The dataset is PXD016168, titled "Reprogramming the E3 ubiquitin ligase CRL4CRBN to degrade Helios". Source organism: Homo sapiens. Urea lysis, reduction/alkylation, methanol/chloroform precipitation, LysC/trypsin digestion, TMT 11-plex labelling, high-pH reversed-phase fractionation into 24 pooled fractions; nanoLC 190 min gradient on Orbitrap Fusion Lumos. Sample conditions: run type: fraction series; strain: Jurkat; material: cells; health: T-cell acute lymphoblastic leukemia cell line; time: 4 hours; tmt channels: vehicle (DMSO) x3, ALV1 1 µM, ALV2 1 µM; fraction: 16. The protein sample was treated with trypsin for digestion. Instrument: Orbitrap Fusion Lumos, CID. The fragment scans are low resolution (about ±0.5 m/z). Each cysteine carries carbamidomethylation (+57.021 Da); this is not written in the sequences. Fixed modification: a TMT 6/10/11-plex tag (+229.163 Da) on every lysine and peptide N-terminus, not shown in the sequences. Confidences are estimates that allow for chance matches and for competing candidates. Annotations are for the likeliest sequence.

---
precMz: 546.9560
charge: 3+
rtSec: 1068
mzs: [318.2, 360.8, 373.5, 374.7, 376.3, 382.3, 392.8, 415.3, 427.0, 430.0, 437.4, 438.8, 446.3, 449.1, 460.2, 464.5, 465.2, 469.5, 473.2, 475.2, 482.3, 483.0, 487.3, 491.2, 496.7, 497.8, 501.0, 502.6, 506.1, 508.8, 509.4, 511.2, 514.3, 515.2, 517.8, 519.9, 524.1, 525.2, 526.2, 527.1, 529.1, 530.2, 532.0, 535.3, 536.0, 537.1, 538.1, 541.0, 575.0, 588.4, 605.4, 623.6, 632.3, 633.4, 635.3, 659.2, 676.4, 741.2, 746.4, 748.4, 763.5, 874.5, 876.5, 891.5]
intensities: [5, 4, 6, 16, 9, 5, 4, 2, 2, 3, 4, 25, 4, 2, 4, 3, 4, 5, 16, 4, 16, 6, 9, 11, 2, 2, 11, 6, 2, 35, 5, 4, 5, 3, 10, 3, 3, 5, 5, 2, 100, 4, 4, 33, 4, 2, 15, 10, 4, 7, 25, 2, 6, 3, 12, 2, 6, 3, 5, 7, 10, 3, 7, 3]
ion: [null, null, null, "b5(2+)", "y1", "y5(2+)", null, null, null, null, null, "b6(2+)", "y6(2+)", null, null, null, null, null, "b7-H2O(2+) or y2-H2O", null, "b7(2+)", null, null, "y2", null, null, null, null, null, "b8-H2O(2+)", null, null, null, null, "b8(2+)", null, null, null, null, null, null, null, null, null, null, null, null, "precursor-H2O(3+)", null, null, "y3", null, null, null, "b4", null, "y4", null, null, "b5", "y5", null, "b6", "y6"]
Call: SGNM[Oxidation]IQSANDK (secure)
PTMs: oxidation on M4
Elemental formula: C61[13C]8H117N17[15N]2O24S
Precursor error: +0.8 ppm
Explained intensity: 41%
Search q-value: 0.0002
Protein: CLIP-associating protein 1 (CLASP1, Q7Z460)
Position in protein: 229-239
Taxon: Homo sapiens
Precursor neutral mass: 1637.846 Da